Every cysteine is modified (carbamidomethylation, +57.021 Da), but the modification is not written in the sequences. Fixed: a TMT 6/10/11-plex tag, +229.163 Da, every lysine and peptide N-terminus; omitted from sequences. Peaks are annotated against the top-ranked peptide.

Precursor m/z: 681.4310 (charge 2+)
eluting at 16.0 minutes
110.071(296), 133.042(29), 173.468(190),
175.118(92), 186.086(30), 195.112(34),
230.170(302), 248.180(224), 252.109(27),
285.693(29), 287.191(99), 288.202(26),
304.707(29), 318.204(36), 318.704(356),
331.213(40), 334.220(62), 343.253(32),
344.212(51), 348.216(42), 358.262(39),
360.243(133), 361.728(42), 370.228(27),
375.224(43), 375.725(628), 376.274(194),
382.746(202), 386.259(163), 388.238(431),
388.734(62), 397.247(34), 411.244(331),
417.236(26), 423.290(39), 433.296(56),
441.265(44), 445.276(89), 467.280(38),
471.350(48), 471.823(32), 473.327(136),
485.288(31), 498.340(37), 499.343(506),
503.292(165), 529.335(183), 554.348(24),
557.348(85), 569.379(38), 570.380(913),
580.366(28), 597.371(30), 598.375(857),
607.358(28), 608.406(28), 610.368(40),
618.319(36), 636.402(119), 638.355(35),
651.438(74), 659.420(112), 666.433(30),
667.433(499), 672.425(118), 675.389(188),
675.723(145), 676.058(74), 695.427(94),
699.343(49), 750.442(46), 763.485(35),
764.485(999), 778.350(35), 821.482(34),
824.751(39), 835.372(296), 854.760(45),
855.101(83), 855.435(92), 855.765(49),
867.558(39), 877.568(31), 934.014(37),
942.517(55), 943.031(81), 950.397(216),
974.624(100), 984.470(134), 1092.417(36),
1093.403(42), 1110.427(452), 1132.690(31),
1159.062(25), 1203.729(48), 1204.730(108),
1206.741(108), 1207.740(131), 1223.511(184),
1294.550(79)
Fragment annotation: [(376.274, "y1"), (473.327, "y2"), (570.380, "y3"), (667.433, "y4"), (334.220, "y4++"), (764.485, "y5"), (382.746, "y5++"), (877.568, "y6"), (974.624, "y7"), (287.191, "b1"), (388.238, "b2"), (485.288, "b3"), (598.375, "b4"), (695.427, "b5"), (358.262, "y1-H2O"), (529.335, "y8-H2O++"), (370.228, "b2-H2O"), (467.280, "b3-H2O"), (580.366, "b4-H2O"), (360.243, "a2"), (672.425, "precursor-H2O++"), (230.170, "whole tag")]
Likeliest peptide: GTPLPPPPK
ID confidence: 99%
Other contenders: none close
Modified residues: only the fixed ones; Monoisotopic mass: 1360.8484 Da; Organism: Chaetomium thermophilum; Observed mass: 1360.847 Da; Order not fixed by the main ion series: none
Probable second peptide in the scan: GVIHNALCDGCDNTIR (3+, m/z 682.00): y1 175.118, y2 288.202, b2 386.259, b3 499.343, y4 503.292, y5 618.319, b4 636.402, b5 750.442, y6 778.350, b6 821.482, y7 835.372, y8 950.397, y9 1110.427, y10 1223.511, y11 1294.550

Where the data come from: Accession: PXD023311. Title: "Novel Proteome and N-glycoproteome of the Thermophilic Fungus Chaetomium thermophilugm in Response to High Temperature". The sample was sourced from Thermochaetoides thermophila. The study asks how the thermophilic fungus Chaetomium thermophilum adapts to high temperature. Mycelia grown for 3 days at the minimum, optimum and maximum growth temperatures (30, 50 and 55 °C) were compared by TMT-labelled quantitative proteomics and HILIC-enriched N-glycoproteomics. Sample conditions: strain: CGMCC 3.17990; material: mycelium; medium: CCM medium; time: 3 days growth; temperature: 30, 50 and 55 °C mixed in one TMT set; fraction: 17. Protease for the digest: trypsin. Note that the data were acquired on Q Exactive Plus with HCD fragmentation.